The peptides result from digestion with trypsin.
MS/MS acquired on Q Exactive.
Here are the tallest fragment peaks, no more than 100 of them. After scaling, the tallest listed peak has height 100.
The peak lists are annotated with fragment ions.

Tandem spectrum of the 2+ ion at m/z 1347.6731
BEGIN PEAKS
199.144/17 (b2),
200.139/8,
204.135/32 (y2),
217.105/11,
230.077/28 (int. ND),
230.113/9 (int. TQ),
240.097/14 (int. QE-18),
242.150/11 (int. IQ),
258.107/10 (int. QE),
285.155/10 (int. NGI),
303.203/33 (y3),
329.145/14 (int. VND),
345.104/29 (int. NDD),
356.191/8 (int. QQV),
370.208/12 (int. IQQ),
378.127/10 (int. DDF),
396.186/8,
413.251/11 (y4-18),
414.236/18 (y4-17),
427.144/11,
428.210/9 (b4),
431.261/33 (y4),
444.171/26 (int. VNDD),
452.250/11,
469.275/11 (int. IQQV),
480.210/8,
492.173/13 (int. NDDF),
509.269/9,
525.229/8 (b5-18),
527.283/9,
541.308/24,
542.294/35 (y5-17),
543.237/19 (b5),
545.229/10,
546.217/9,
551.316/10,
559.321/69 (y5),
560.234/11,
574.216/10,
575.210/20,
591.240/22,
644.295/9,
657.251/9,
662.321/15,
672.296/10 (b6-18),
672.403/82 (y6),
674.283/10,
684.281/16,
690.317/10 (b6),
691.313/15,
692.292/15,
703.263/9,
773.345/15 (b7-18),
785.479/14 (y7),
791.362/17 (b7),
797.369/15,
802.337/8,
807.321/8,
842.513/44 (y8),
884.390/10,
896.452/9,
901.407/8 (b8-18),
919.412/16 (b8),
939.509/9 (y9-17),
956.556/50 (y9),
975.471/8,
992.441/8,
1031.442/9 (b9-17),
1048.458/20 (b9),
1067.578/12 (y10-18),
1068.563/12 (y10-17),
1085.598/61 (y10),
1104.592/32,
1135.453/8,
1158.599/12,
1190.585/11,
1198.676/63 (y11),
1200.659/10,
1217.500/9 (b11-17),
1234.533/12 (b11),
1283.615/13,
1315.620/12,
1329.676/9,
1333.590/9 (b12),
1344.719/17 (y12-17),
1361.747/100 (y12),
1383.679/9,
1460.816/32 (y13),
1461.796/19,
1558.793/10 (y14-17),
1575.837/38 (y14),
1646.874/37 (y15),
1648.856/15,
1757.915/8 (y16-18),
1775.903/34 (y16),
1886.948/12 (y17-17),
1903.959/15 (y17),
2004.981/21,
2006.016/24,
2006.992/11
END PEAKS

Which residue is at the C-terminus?
K, lysine.

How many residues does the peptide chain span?
Length: 24 residues.

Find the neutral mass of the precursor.
The calculation (m/z − 1.00728) × 2 returns 2693.332 Da.

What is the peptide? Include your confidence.
VVNDDFTQEADVYIENGIIQQVGK
Probability correct: 99%

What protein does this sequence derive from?
Collapsin response mediator protein 5.1 (dpysl5a, Q52PJ7), residues 17 to 40.

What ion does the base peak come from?
m/z 1361.747, ion y12, the last 12 residues (YIENGIIQQVGK), charge 1+.

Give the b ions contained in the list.
b2, b4, b5, b6, b7, b8, b9, b11 and b12.

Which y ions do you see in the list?
y2, y3, y4, y5, y6, y7, y8, y9, y10, y11, y12, y13, y14, y15, y16 and y17.